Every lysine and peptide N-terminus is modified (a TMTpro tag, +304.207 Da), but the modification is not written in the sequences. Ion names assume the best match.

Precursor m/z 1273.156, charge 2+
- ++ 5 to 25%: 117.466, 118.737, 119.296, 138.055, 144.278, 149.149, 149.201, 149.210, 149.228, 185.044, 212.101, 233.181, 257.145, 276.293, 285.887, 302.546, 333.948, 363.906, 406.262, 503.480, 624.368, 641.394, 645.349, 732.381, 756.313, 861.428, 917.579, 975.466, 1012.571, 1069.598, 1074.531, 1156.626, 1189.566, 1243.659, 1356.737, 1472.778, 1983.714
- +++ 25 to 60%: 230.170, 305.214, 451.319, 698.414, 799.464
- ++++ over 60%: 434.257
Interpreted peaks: y1 +K (451.319), y2 +W(kyn) (641.394), y3 +G (698.414), y4 +T (799.464), y7 +GGV (1012.571), y8 +G (1069.598), y9 +S (1156.626), y10 +S (1243.659), y11 +I (1356.737), b1 +E (434.257), b3 +PN (645.349), b4 +S (732.381), b5 +E (861.428), b6 +N (975.466), b7 +V (1074.531), b8 +D (1189.566), y2-NH3 (624.368), a1 (406.262), int PN (212.101), tag ion (305.214)
Peptide: EPNSENVDISSGGGVTGW(kyn)K (90%)
Modified residues: oxidation to kynurenine on W18; Molecular formula: C96[13C]14H175N25[15N]4O39; Monoisotopic mass: 2544.2953 Da; Explained intensity: 64%; Bond coverage: 15 of 18; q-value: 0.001; Species: Mus musculus; Precursor neutral mass: 2544.297 Da; Order not shown by the fragments: P2-N3, G13-V15

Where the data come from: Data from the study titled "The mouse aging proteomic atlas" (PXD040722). Origin (species): Mus musculus. Recorded for this sample: strain: C57BL/6J; genotype: wild type; mixed in run: ages 6, 15, 24 and 30 months. Proteolysis: trypsin. Measurements were performed with Orbitrap Fusion Lumos as the instrument.